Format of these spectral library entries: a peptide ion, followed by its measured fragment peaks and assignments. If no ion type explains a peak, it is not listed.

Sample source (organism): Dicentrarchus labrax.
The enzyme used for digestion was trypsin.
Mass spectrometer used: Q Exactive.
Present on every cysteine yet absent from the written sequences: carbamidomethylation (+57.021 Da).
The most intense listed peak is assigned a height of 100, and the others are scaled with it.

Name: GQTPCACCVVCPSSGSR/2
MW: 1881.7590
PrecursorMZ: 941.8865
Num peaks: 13
175.119 17 y1
186.087 47 b2
258.090 35 internal-PC
287.135 20 b3
590.288 100 y6
750.321 84 y7
798.822 49 y14^2
849.388 67 y8
948.450 24 y9
1108.489 51 y10
1268.522 40 y11
1339.550 27 y12
1596.635 51 y14
Probability: 99%

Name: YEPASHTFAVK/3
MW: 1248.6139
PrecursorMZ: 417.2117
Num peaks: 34
102.055 5 imm. E
110.072 10 imm. H
120.081 4 imm. F
129.102 17 y1-H2O
130.086 15 y1-NH3
136.076 100 imm. Y
141.102 11 internal-PA-CO
143.118 6 internal-AV-CO
147.113 19 y1
159.077 1 internal-AS
169.097 7 internal-PA
171.113 1 internal-AV
219.114 1 internal-FA
225.099 2 internal-SH
239.114 1 internal-HT
246.180 4 y2
256.129 2 internal-PAS
265.118 31 a2
293.113 5 b2
317.219 2 y3
320.160 3 internal-TFA
351.701 1 y6^2
393.187 2 internal-PASH
430.736 1 y8^2
457.221 1 internal-HTFA
464.287 2 y4
479.263 5 y9^2
494.236 2 internal-PASHT
565.335 4 y5
641.304 2 internal-PASHTF
685.367 3 y6-NH3
702.394 3 y6
789.425 6 y7
860.459 4 y8
Probability: 99%

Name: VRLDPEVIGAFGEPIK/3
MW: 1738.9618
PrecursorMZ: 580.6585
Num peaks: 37
120.081 59 b2-NH3^2
129.066 6 internal-GA
129.102 32 y1-H2O
130.086 20 y1-NH3
143.118 4 internal-IG-CO
147.113 33 y1
171.113 8 internal-IG
177.102 7 internal-FG-CO
183.149 16 internal-PI-CO
185.165 12 internal-VI-CO
199.108 6 internal-PE-CO
201.123 8 internal-LD-CO
205.097 5 internal-FG
211.144 10 internal-PI
213.087 4 internal-DP
213.160 6 internal-VI
227.102 11 internal-PE
229.118 8 internal-LD
239.150 4 b2-NH3
242.149 4 internal-IGA
260.197 11 y2
276.134 4 internal-GAF
284.124 4 internal-GEP
339.238 4 y3-H2O
355.694 6 b6^2
357.249 50 y3
484.287 58 b4
543.314 23 y5
682.387 15 a6
690.383 27 y6
710.382 100 b6
761.418 12 y7
781.457 16 a7
809.450 75 b7
818.440 63 y8
931.523 16 y9
979.558 8 b9
Probability: 99%

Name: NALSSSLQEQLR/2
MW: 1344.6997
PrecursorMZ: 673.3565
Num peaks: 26
101.071 4 imm. Q
102.055 7 imm. E
112.087 4 imm. R-NH3
158.092 67 a2
173.128 6 internal-LS-CO
175.119 17 y1
186.087 61 b2
201.123 13 internal-LS
271.176 5 a3
281.160 14 b3-H2O
282.145 17 b3-NH3
288.202 9 y2
299.171 47 b3
368.193 8 b4-H2O
369.178 6 b4-NH3
386.203 4 b4
399.234 6 y3-NH3
416.261 18 y3
437.243 4 y7^2
545.305 19 y4
786.444 28 y6
873.477 25 y7
960.510 46 y8
1029.527 7 y9-H2O
1047.541 100 y9
1160.626 24 y10
Probability: 99%

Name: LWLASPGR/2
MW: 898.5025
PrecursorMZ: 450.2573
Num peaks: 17
70.066 18 imm. P
86.097 100 imm. L/I
112.087 3 imm. R-NH3
157.108 2 y1-H2O
159.092 14 imm. W
175.119 12 y1
185.092 3 internal-SP
200.103 4 y4-NH3^2
272.175 37 a2
300.170 33 b2
312.165 11 y3-NH3
329.193 7 y3
385.203 3 y7-NH3^2
416.224 12 y4
487.262 33 y5
582.334 3 y6-H2O
600.346 54 y6
Probability: 95%

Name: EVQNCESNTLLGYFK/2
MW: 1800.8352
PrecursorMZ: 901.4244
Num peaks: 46
129.102 30 y1-H2O
130.086 16 y1-NH3
133.043 10 imm. C(cam)
136.076 27 imm. Y
147.113 28 y1
171.112 5 internal-LG
193.097 5 internal-GY-CO
199.072 11 internal-ES-H2O
201.123 62 a2
211.107 30 b2-H2O
217.082 5 internal-ES
221.092 6 internal-GY
228.135 9 internal-VQ
229.118 19 b2
243.108 25 internal-QN
275.080 8 internal-NC
276.171 9 y2-H2O
290.079 6 internal-CE
294.181 57 y2
329.182 6 a3
334.176 4 internal-LGY
339.166 38 b3-H2O
357.176 18 b3
368.158 6 internal-GYF
386.113 14 internal-NCE-H2O
404.123 5 internal-NCE
453.208 13 b4-H2O
457.244 23 y3
471.220 8 b4
514.266 100 y4
613.240 16 b5-H2O
627.350 61 y5
631.252 4 b5
740.430 17 y6
778.365 14 y13-H2O^2
841.481 20 y7
955.524 15 y8
1024.547 5 y9-H2O
1025.534 6 y9-NH3
1042.556 47 y9
1153.584 6 y10-H2O
1154.592 8 y10-H2O 13C
1171.597 47 y10
1331.630 28 y11
1428.641 6 y12-NH3
1445.674 31 y12
Probability: 99%